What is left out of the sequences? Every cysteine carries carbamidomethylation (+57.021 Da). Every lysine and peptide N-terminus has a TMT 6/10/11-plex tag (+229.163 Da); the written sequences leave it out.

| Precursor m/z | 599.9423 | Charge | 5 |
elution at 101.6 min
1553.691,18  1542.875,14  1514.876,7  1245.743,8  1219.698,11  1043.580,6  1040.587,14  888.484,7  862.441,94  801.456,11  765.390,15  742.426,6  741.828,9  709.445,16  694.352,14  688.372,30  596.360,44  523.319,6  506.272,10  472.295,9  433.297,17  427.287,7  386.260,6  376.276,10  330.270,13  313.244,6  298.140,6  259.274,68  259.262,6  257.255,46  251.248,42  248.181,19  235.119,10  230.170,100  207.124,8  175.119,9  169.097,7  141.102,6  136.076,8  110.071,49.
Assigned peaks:
H immonium: 110.071
y1: 175.119
tag ion: 230.170
internal PAE: 298.140
b2: 472.295
y4: 506.272
b4: 688.372
y6: 694.352
y7: 765.390
b5: 801.456
y8: 862.441
b6: 888.484
y9: 1219.698
b7: 1245.743
a10: 1514.876
b10: 1542.875
Leading candidate: LEESLSKPAEPHKPATSPFSR
Probability correct: 0.99
Runners-up: -
Modifications: only the fixed ones | Matched intensity: 50% | Bond coverage: 12 of 20 | From protein: Glycogenin glucosyltransferase (MGAL_10B012400, A0A8B6HP07) | Position in protein: 220-240 | Measured neutral mass: 2994.675 Da | Order not shown by the fragments: L1-E2, E3-S4, P8-E10, P11-H12, T16-S17, P18-S20

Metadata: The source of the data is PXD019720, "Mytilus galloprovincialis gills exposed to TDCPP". Source organism: Mytilus galloprovincialis. Conditions of this sample: run type: fraction series; material: gills; mixed conditions: control, solvent control (acetone) and TDCPP 10 µg/L at 7 and 28 days; extract: high pH reversed-phase peptide fraction; fraction: fraction 6. Peptides were produced with trypsin as the protease. Acquired on LTQ Orbitrap Elite.